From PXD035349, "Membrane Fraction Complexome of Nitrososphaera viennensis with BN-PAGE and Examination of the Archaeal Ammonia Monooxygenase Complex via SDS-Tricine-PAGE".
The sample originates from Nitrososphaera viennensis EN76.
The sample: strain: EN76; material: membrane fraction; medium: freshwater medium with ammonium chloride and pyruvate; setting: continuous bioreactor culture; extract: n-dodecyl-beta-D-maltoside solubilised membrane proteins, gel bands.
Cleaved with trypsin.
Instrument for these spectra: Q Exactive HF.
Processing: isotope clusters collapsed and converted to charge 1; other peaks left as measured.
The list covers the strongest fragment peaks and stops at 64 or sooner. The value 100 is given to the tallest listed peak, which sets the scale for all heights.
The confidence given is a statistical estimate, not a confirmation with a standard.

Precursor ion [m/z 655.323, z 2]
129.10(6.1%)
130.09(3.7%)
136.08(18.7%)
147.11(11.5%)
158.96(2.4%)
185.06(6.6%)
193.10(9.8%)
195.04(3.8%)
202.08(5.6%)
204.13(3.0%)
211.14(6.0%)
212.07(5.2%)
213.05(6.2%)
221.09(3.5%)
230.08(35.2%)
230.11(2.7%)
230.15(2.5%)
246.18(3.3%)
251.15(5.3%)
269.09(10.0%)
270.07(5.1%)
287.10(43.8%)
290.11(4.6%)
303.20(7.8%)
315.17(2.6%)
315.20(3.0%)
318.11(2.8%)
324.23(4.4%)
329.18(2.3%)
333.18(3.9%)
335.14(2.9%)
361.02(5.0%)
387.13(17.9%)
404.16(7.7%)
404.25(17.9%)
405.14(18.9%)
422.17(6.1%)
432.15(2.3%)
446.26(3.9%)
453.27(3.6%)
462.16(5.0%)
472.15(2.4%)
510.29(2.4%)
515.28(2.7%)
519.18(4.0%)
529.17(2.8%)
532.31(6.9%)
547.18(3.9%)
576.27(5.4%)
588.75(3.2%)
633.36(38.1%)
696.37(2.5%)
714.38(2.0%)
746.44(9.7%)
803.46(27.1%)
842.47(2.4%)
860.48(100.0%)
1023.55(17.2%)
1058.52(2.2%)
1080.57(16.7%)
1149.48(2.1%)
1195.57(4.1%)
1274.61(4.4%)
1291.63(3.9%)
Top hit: DNGYGGITQTGVK (99%)
Chemical formula: C55H88N16O21
Theoretical neutral mass: 1308.6310 Da
Cleavages seen: 11 of 12
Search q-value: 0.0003
Source protein: Beta propeller domain containing protein (NVIE_002220, A0A060HML7)
Position in protein: 590-602
Protein's organism: Nitrososphaera viennensis
Annotation:
* 129.10 = y1-H2O
* 130.09 = y1-NH3
* 136.08 = Y immonium
* 147.11 = y1
* 193.10 = int GY-CO
* 202.08 = a2
* 212.07 = b2-H2O
* 213.05 = b2-NH3
* 221.09 = int GY
* 230.08 = b2
* 230.11 = int TQ
* 246.18 = y2
* 269.09 = b3-H2O
* 270.07 = b3-NH3
* 287.10 = b3
* 303.20 = y3
* 329.18 = int GGIT
* 335.14 = int NGY
* 404.25 = y4
* 432.15 = b4-H2O
* 515.28 = y5-NH3
* 532.31 = y5
* 547.18 = b6-NH3
* 633.36 = y6
* 746.44 = y7
* 803.46 = y8
* 842.47 = y9-H2O
* 860.48 = y9
* 1023.55 = y10
* 1080.57 = y11